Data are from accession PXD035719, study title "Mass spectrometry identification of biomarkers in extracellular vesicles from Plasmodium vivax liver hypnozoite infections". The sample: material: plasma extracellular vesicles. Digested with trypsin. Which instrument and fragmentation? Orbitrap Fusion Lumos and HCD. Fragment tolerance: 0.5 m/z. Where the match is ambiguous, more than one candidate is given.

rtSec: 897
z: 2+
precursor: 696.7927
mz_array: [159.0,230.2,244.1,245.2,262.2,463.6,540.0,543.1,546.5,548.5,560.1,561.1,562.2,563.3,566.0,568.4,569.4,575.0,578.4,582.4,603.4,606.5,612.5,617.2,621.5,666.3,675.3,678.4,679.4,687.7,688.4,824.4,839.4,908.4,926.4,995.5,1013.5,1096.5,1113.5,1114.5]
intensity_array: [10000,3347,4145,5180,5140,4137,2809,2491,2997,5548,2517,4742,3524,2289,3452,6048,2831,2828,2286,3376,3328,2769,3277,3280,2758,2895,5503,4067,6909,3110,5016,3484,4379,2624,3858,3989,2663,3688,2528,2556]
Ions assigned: y2 +QD = 262.2, y6-18 = 666.3, b5-17 = 578.4, b10-17 = 1013.5, b11-18 = 1113.5, b11-17 = 1114.5, p-18^2 = 687.7
Proposed peptides:
1. QQNSHGGFSSTQD	0.60
2. something else	0.40
Observed mass: 1391.571 Da